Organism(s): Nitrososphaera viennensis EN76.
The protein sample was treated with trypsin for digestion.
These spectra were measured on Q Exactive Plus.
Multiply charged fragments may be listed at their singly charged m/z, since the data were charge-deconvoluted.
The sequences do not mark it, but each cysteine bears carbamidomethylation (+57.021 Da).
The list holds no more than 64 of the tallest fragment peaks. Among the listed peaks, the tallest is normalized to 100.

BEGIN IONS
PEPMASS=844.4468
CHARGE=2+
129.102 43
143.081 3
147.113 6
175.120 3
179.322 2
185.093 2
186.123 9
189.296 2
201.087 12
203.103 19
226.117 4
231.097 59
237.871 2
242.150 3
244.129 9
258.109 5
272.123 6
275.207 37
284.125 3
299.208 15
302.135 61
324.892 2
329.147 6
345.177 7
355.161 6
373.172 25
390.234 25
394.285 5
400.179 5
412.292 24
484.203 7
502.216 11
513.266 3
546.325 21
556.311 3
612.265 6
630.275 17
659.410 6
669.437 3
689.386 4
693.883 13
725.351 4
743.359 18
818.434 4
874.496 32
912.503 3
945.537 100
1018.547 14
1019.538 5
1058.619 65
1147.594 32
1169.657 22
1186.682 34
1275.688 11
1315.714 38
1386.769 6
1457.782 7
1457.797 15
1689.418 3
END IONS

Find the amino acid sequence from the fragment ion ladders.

The precursor is at m/z 844.4468, its charge is 2+, and its neutral mass is 1686.879 Da.

Reading from the C-terminal end, the y series starts at water plus a proton (19.018):
y1 147.113: +128.095 = K
y2 275.207: +128.094 = K
y3 390.234: +115.027 = D
y 546.325: +156.091 = a gap (could be R, or G + V, in either order)
y 659.410: +113.085 = L/I
y 874.496: +215.086 = a gap (could be N + T, or Q + S, in either order)
y 945.537: +71.041 = A
y 1058.619: +113.082 = L/I
y 1186.682: +128.063 = Q
y 1315.714: +129.032 = E
y 1386.769: +71.055 = A
y 1457.797: +71.028 = A
From the end of the y ladder to the whole peptide (MH+): 230.09 = a gap (could be E + T, or M + V, in either order)

b series, N-terminal end first, starting from the mass of a proton (1.007):
b2 231.097: +230.090 = a gap (could be E + T, or M + V, in either order)
b3 302.135: +71.038 = A
b4 373.172: +71.037 = A
b5 502.216: +129.044 = E
b6 630.275: +128.059 = Q
b7 743.359: +113.084 = L/I

Combined: <230.090>AAEQLA<215.086>L<156.091>DKK. These steps give only the mass of each gap. L is written for L/I.

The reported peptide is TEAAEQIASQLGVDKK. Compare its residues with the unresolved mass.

TE weighs 230.090, for the gap of 230.090.
SQ weighs 215.091, for the gap of 215.086.
GV weighs 156.090, for the gap of 156.091.
Peptide mass: 1686.879 Da (calculated).

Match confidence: very high, 99%
Matched peaks: y9 at 945.537, y10 at 1058.619, b3 at 302.135, b2 at 231.097, y1-H2O at 129.102, y12 at 1315.714, y2 at 275.207, y11 at 1186.682, y8 at 874.496, y3 at 390.234, b4 at 373.172, y11-NH3 at 1169.657, y5 at 546.325, a2 at 203.103, b7 at 743.359, b6 at 630.275, y14 at 1457.797, y13++ at 693.883, internal EA at 201.087, b5 at 502.216, internal DK at 244.129, b5-H2O at 484.203, a4 at 345.177, y6 at 659.410, b6-H2O at 612.265, y1 at 147.113, internal AEQ at 329.147, y13 at 1386.769, b4-H2O at 355.161, internal EAA at 272.123, internal EQ at 258.109, b7-H2O at 725.351, b3-H2O at 284.125, internal QI at 242.150, internal AA at 143.081